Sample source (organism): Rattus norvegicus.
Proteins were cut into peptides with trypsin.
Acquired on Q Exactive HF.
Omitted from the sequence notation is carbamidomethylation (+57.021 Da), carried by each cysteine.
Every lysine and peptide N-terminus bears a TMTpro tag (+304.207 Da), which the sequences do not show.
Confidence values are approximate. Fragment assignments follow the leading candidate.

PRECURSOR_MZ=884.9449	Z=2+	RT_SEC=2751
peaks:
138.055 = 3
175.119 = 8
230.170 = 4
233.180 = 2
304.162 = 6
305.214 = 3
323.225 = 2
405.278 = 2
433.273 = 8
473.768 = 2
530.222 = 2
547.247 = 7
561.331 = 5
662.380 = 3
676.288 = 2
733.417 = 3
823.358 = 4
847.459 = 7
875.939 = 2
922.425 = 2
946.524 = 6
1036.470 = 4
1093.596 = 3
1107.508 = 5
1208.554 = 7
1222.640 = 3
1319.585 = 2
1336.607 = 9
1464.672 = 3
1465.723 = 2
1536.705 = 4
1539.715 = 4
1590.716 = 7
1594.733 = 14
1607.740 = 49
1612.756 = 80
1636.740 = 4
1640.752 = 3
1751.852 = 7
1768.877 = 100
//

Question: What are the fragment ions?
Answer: {"y1": 175.119, "y2": 304.162, "intact tag": 305.214, "a1": 405.278, "b1": 433.273, "y4-NH3": 530.222, "y4": 547.247, "b2": 561.331, "b3": 662.380, "y5": 676.288, "b4": 733.417, "y6": 823.358, "b5": 847.459, "p-H2O++": 875.939, "y7": 922.425, "b6": 946.524, "y8": 1036.470, "b7": 1093.596, "y9": 1107.508, "y10": 1208.554, "b8": 1222.640, "y11-NH3": 1319.585, "y11": 1336.607, "b10": 1465.723, "p": 1768.877}

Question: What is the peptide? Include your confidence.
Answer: QQTANVFENEER, probability 0.99